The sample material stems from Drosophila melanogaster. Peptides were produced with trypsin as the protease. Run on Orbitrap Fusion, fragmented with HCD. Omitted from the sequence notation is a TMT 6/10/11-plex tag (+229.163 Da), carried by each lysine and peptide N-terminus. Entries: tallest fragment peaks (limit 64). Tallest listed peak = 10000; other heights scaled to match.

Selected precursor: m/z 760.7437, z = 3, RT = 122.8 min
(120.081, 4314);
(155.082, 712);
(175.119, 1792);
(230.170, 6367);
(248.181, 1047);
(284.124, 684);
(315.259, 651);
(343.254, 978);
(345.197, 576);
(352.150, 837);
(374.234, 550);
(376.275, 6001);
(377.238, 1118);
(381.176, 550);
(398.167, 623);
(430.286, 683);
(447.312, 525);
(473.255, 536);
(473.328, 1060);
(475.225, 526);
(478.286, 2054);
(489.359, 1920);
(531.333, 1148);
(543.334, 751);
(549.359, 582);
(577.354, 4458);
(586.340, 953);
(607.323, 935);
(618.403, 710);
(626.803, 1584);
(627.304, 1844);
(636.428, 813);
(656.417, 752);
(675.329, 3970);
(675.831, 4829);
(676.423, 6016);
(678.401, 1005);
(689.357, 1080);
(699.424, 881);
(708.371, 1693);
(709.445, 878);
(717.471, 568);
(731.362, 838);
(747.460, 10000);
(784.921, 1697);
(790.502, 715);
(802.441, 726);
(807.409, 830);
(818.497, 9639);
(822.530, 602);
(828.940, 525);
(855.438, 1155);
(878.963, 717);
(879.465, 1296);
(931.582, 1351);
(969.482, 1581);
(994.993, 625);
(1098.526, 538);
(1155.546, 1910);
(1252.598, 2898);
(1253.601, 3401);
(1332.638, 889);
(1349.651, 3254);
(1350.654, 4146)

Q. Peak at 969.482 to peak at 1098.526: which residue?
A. The gap is 129.044, which matches glutamate (E), residue mass 129.043.

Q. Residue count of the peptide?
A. 19 residues.

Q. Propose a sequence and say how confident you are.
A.
1. FTVVAAIPPGENFTSTMLR	99%

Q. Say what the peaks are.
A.
| m/z | ion |
|---|---|
| 747.46 | b5 |
| 818.50 | b6 |
| 230.17 | tag ion |
| 676.42 | b4 |
| 675.83 | y12++ iso1 |
| 577.35 | b3 |
| 120.08 | imm. F |
| 1350.65 | y12 iso1 |
| 675.33 | y12++ |
| 1253.60 | y11 iso1 |
| 1349.65 | y12 |
| 1252.60 | y11 |
| 478.29 | b2 |
| 1155.55 | y10 |
| 627.30 | y11++ iso1 |
| 175.12 | y1 |
| 708.37 | y6 |
| 626.80 | y11++ |
| 969.48 | y8 |
| 931.58 | b7 |
| 855.44 | y7 |
| 377.24 | b1 |
| 607.32 | y5 |
| 790.50 | a6 |
| 155.08 | int(PG) |
| 284.12 | int(PGE) |
| 398.17 | int(PGEN) |
| 549.36 | a3 |
| 381.18 | int(PPGE) |
| 1098.53 | y9 |

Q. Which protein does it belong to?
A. IP12389p (Q29QU0), residues 57 to 75; the same sequence is also encoded elsewhere (other genes: 1).

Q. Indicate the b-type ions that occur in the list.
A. b1, b2, b3, b4, b5, b6 and b7.